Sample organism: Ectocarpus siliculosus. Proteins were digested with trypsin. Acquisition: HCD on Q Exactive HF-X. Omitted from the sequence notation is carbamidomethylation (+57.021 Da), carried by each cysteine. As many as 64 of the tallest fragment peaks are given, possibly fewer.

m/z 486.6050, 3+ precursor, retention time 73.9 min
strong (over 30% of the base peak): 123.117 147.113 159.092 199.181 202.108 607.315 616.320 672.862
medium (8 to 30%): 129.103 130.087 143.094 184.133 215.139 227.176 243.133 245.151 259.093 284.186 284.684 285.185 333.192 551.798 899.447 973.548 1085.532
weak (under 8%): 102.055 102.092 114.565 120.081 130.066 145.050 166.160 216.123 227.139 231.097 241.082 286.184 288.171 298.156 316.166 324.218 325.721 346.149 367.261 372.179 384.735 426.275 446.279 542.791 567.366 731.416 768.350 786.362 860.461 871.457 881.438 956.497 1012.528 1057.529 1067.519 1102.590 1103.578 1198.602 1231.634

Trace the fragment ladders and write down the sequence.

The precursor m/z of 486.6050 at charge 3+ translates to a neutral mass of 1456.793 Da.

The y-ion series, read from the C-terminus, with a start of 19.018 (water plus a proton):
y1 147.113: +128.095 = K
y2 333.192: +186.079 = W
y3 446.279: +113.087 = L/I
y5 731.416: +285.137 = a mass that would fit E + R, or V + W
y6 860.461: +129.045 = E
y7 973.548: +113.087 = L/I
y8 1102.590: +129.042 = E
y9 1231.634: +129.044 = E
From the final y ion to the full peptide (MH+): 226.17 = tentatively L/I + L/I

b series, N-terminal residue first, counted from a proton (1.007):
b2 227.176: +226.169 = tentatively L/I + L/I
b? 1012.528: +785.352 = a gap of unknown composition
Subtracting water and the last b ion from MH+: 427.26 = a gap of unknown composition

So far the sequence reads [226.169 Da]EELE[285.137 Da]LWK, with masses in place of the unread parts. Leu and Ile weigh the same, so both are written L.

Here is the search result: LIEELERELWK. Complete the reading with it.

LI weighs 226.168, for the gap of 226.169.
RE weighs 285.144, for the gap of 285.137.
Whole peptide: calculated 1456.793 Da, measured 1456.793.

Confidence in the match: 0.99
Interpreted peaks: 102.055 (E immonium), 129.103 (y1-H2O), 130.087 (y1-NH3), 147.113 (y1), 159.092 (W immonium), 199.181 (a2), 215.139 (internal IE-CO), 227.176 (b2), 231.097 (internal EE-CO), 241.082 (internal EE-H2O), 243.133 (internal IE), 259.093 (internal EE), 316.166 (y2-NH3), 333.192 (y2), 372.179 (internal IEE), 446.279 (y3), 542.791 (y8-H2O(2+)), 551.798 (y8(2+)), 607.315 (y9-H2O(2+)), 616.320 (y9(2+)), 672.862 (y10(2+)), 731.416 (y5), 860.461 (y6), 973.548 (y7), 1012.528 (b8), 1102.590 (y8), 1231.634 (y9)